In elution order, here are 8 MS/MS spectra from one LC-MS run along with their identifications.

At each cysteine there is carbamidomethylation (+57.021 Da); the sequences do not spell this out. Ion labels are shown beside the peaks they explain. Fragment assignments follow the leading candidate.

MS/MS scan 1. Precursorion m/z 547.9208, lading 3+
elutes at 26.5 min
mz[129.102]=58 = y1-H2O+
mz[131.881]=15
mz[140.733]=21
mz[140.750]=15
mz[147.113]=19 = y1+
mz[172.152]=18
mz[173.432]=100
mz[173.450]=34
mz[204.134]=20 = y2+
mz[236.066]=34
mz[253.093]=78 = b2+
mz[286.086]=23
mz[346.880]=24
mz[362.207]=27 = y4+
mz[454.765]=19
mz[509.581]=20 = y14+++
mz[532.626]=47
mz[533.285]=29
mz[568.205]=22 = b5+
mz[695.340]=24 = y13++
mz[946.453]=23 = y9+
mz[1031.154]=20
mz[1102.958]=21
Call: DHAEDKLQNNDSAGK
Conf.: 90%
Monoisotopic mass: 1640.7390 Da
Share of listed intensity explained: 41%
Protein: Serine/arginine-rich splicing factor 4 (Srsf4, Q8VE97)

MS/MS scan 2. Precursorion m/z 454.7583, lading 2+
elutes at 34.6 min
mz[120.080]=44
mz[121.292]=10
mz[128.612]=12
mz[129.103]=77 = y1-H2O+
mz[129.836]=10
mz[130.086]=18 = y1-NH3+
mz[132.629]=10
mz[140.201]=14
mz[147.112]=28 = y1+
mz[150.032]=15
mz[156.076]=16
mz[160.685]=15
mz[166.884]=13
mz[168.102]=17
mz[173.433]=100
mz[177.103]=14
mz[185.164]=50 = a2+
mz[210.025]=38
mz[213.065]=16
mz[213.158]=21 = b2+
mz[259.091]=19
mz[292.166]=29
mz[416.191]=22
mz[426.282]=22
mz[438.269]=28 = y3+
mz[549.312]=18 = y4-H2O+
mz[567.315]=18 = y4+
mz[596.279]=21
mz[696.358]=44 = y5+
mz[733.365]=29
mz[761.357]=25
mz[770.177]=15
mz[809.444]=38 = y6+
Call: VLEEYKK
Conf.: 99%
Monoisotopic mass: 907.5015 Da
Share of listed intensity explained: 39%
Protein: E3 ubiquitin-protein ligase CCNB1IP1 (Ccnb1ip1, D3Z3K2)

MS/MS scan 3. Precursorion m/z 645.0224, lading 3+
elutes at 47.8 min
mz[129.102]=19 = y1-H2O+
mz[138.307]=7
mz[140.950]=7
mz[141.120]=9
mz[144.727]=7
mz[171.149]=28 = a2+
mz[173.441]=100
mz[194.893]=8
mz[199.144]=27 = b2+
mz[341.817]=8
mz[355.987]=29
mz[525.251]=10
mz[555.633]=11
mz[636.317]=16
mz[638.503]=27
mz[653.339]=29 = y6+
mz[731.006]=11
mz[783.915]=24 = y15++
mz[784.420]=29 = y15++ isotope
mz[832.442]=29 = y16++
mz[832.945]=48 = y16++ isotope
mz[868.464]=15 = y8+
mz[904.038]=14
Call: VVAPPNSSTLVSKPASNHK
Conf.: 90%
Monoisotopic mass: 1932.0429 Da
Share of listed intensity explained: 48%
Protein: Tubulin polyglutamylase TTLL5 (Ttll5, Q8CHB8)

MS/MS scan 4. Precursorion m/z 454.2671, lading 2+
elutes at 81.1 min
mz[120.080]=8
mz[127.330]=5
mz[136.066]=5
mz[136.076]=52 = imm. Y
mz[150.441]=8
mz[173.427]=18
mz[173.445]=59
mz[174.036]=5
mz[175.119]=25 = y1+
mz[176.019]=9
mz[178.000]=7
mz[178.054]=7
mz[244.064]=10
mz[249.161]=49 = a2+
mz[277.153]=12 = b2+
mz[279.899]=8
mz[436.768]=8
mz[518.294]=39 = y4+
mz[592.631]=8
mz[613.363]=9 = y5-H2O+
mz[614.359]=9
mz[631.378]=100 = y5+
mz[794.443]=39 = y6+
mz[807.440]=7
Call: IYLTIER
Conf.: 98%
Monoisotopic mass: 906.5175 Da
Share of listed intensity explained: 64%
Protein: Dynein axonemal heavy chain 17 (Dnah17, Q69Z23)

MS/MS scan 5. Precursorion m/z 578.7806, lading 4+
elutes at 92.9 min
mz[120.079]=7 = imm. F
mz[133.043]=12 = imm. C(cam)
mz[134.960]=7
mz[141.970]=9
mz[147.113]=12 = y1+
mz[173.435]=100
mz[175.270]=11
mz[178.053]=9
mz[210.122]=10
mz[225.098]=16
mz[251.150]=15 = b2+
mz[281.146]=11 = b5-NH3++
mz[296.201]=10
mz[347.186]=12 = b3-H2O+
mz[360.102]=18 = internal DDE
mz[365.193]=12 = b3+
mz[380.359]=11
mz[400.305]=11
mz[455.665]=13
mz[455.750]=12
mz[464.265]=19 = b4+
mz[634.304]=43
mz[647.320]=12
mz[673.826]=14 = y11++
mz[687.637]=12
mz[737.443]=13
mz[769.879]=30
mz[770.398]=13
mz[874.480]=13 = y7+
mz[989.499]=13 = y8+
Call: HLNVNCLDDELDSFHDLKK
Conf.: 90%
Monoisotopic mass: 2311.0903 Da
Share of listed intensity explained: 32%
Protein: Coiled-coil domain-containing protein 138 (Ccdc138, Q0VF22)

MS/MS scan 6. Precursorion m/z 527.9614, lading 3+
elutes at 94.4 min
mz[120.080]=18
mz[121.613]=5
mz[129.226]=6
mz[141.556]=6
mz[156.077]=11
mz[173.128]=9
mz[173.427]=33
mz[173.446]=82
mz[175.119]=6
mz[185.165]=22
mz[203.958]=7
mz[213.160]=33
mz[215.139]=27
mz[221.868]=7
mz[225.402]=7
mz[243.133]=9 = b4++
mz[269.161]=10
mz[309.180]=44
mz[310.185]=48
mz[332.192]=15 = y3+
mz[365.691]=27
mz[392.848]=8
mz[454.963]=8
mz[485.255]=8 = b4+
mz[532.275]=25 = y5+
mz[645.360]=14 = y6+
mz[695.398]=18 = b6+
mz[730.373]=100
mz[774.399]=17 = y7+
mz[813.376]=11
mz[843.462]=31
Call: CKPVPLLELAEGQK
Conf.: 90%
Monoisotopic mass: 1580.8596 Da
Share of listed intensity explained: 16%
Protein: Protein NEDD1 (Nedd1, P33215)

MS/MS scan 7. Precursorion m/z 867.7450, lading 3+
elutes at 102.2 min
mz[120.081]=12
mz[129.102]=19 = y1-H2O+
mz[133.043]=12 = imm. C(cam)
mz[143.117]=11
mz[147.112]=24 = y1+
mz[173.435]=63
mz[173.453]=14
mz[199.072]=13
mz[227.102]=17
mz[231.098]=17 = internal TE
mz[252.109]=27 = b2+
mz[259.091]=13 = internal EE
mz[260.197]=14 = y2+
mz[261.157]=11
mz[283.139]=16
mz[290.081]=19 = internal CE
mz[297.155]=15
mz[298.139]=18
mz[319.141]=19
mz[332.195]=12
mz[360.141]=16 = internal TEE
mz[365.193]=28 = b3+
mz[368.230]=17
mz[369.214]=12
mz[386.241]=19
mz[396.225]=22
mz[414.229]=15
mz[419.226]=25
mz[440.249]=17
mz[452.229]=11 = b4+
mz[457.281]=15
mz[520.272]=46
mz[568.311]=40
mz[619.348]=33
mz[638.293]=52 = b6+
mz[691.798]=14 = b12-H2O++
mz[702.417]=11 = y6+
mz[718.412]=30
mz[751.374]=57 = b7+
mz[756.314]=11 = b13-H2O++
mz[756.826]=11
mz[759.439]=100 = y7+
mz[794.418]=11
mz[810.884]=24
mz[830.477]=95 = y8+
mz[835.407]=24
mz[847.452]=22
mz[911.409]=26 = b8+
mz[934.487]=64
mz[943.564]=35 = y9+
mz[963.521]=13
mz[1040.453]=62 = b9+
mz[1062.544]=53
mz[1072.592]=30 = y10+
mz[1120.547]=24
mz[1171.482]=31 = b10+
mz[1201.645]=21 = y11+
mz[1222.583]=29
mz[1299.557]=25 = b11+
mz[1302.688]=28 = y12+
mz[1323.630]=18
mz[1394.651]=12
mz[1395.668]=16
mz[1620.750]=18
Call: NHLSGEICEMQTEELAGNSQILK
Conf.: 99%
Monoisotopic mass: 2600.2211 Da
Share of listed intensity explained: 48%
Protein: Pericentriolar material 1 protein (Pcm1, Q9R0L6)
Further peaks fit a co-eluting peptide: GIGSVPASLAQPEATCGASEVVTSGQK (3+, m/z 867.77): y3+ (332.195), y4+ (419.226), y5+ (520.272), y7+ (718.412), y8+ (847.452), y9+ (934.487), y11+ (1062.544), y12+ (1222.583), y13+ (1323.630), y16+ (1620.750)

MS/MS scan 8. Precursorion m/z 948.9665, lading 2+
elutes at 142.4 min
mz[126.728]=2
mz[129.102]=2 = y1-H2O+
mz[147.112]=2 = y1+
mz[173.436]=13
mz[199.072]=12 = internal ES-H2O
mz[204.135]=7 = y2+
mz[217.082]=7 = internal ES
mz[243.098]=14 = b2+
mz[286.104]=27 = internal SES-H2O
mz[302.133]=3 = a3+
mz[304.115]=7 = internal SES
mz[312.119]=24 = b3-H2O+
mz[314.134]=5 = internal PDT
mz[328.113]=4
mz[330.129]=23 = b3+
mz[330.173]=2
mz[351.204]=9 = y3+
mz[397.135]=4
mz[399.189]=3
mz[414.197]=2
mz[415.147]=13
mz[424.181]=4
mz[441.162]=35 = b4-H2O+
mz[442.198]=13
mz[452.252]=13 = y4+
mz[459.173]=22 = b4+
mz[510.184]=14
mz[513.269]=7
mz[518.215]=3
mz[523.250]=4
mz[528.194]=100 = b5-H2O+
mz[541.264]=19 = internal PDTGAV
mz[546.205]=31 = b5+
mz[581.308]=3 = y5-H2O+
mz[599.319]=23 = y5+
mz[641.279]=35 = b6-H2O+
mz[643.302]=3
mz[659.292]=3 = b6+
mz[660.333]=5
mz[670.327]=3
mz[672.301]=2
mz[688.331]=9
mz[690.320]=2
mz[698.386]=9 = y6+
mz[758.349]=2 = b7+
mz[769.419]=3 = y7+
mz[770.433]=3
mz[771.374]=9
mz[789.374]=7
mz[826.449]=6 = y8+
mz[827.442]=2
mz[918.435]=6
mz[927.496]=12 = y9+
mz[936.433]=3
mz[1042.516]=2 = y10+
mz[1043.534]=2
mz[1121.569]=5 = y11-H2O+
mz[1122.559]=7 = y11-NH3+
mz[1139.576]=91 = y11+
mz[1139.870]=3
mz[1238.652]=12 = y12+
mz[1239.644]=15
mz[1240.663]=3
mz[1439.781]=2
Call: [Acetyl]-AESESLVPDTGAVFTFGK
Conf.: 99%
Monoisotopic mass: 1895.9153 Da
Share of listed intensity explained: 77%
Protein: X-linked retinitis pigmentosa GTPase regulator (Rpgr, Q9R0X5)

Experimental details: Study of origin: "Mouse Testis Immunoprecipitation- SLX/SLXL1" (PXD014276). Species: Mus musculus. Immunoprecipitation of SLX/SLXL1 from mouse testis lysate followed by mass spectrometry. Testes from wild type, Slx knockout, Slxl1 knockout and double knockout males were compared to identify interacting proteins. The enzyme used for digestion was trypsin. Fragmentation type: HCD.